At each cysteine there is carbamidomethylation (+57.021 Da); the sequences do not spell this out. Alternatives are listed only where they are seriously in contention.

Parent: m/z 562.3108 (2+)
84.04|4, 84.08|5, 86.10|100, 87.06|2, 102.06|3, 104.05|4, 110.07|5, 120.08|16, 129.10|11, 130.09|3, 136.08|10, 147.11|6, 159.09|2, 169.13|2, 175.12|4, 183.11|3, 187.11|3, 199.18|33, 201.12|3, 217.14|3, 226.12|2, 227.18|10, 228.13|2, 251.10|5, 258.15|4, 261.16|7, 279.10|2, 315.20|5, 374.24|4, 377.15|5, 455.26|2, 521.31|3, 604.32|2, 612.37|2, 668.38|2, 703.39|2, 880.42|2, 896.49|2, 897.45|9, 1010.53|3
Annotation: 86.10 imm(L/I), 199.18 a2, 120.08 imm(F), 129.10 y1-H2O, 227.18 b2, 897.45 y7, 261.16 y2, 147.11 y1, 377.15 int(NDF), 84.08 imm(K-NH3), 374.24 y3, 521.31 y4, 130.09 y1-NH3, 1010.53 y8, 668.38 y5, 880.42 y7-NH3, 87.06 imm(N), 228.13 int(LN)
Interpretation: ILNDFFLNK - 99%
Monoisotopic mass: 1122.6073 Da | Explained intensity: 75% | Bonds covered: 7 of 8 | From protein: Metaxin 2 (NEMVEDRAFT_v1g126254, A7SPN8) | Observed mass: 1122.607 Da

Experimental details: This sample is of Nematostella vectensis origin. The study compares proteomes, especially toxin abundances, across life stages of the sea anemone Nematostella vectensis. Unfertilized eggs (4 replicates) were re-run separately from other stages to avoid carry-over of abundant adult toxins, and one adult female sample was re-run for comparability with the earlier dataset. Proteins were subjected to digestion with trypsin. Note that the data were acquired on Q Exactive with HCD fragmentation.